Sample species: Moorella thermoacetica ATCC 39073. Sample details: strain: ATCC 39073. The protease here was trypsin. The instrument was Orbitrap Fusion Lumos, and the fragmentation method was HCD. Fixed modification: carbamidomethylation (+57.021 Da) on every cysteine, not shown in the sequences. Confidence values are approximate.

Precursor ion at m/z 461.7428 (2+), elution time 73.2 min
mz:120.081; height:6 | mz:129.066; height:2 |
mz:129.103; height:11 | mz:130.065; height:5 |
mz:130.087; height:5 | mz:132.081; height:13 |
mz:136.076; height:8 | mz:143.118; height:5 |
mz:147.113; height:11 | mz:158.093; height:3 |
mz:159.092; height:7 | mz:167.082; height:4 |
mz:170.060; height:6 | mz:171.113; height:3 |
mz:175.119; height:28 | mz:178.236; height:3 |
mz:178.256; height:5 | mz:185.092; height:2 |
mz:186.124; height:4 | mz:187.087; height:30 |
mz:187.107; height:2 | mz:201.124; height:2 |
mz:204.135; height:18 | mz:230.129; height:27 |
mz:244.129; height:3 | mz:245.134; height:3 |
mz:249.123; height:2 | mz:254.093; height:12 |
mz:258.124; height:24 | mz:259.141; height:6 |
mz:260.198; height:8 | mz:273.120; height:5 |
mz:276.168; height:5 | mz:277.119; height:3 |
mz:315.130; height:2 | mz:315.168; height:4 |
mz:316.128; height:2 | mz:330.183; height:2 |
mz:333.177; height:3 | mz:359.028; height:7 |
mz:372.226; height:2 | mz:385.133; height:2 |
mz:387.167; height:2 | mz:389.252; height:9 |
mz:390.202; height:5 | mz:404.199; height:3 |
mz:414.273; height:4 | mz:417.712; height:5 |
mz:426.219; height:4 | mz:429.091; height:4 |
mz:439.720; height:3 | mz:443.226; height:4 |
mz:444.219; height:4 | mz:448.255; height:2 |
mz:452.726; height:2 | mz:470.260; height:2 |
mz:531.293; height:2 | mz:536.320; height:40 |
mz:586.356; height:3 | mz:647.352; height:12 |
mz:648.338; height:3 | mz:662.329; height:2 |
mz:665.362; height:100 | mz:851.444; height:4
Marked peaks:
- 175.119: y1+ +R
- 276.168: y2+ +T
- 389.252: y3+ +L
- 536.320: y4+ +F
- 665.362: y5+ +E
- 851.444: y6+ +W
- 258.124: b2+ +AW
- 387.167: b3+ +E
- 158.093: y1-NH3+
- 259.141: y2-NH3+
- 372.226: y3-NH3+
- 647.352: y5-H2O+
- 648.338: y5-NH3+
- 417.712: y6-NH3++
- 230.129: a2+
- 249.123: int EF-CO
- 277.119: int EF
- 316.128: int WE
- 390.202: int EFL
- 120.081: immonium F
- 159.092: immonium W
Peptide: AWEFLTR
Estimated probability: 99%
Other candidates: none found
Formula: C44H63N11O11 | Neutral mass: 921.471 Da | Peptide ends: one end was not made by the enzyme | Stretches of unproven order: none